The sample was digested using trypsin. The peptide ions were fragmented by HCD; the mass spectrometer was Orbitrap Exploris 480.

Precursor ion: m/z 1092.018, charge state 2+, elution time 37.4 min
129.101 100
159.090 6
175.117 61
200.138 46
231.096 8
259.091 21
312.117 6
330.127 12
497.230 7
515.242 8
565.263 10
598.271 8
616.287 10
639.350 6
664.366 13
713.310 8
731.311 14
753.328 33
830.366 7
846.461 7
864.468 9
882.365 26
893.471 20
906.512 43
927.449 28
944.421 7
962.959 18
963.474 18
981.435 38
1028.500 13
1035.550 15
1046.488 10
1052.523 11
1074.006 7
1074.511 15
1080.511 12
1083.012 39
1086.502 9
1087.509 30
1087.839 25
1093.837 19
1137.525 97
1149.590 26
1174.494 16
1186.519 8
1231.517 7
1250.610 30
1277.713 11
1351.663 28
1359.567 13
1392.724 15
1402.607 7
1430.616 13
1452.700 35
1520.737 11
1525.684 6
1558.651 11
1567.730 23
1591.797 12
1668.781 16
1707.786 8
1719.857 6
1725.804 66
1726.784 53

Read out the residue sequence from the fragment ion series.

At charge 2+, a precursor m/z of 1092.018 gives a neutral mass of 2182.021 Da.

y series, read from the C-terminus, beginning at water plus a proton (19.018):
y1 175.117: +156.099 = R
y? 565.263: +390.146 = a stretch of undetermined residues
y? 753.328: +188.065 = a gap (could be G + M, or S + T, in either order)
y? 882.365: +129.037 = E
y? 981.435: +99.070 = V
y? 1080.511: +99.076 = V
y? 1137.525: +57.014 = G
y? 1250.610: +113.085 = L/I
y? 1351.663: +101.053 = T
y? 1452.700: +101.037 = T
y? 1567.730: +115.030 = D
y? 1668.781: +101.051 = T
y? 1725.804: +57.023 = G
Intact peptide (MH+) less the final y ion: 457.22 = a stretch of undetermined residues

Reading the b ions from the N-terminus, with a proton (1.007) as the start:
b2 259.091: +258.084 = maybe E + E
b3 330.127: +71.036 = A
b5 515.242: +185.115 = a gap (could be G + K, in either order)
b6 616.287: +101.045 = T
b7 731.311: +115.024 = D
b? 1046.488: +315.177 = a stretch of undetermined residues

The complement of y 1725.804 lies 128.11 from b 330.127: K

Partial sequence: [gap 258.084]AKGTDTTLGVVE[gap 188.065][gap 390.146]R. L is written for L/I.

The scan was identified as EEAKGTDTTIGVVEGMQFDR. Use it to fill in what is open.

- EE: calculated 258.085, observed 258.084
- GM: calculated 188.062, observed 188.065
- QFD: calculated 390.154, observed 390.146
The peptide's calculated mass is 2182.021 Da.

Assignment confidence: firm
Explained peaks: y1 175.117; internal-AK 200.138; a2 231.096; b2 259.091; b3-H2O 312.117; b3 330.127; b5-H2O 497.230; b5 515.242; y4 565.263; b6-H2O 598.271; b6 616.287; b7-H2O 713.310; b7 731.311; y6 753.328; y7 882.365; y17++ 927.449; y18++ 962.959; y8 981.435; b10 1046.488; y9 1080.511; prec-H2O++ 1083.012; y10 1137.525; y11 1250.610; y12 1351.663; y13 1452.700; y14 1567.730; y15 1668.781; y16-H2O 1707.786; y16 1725.804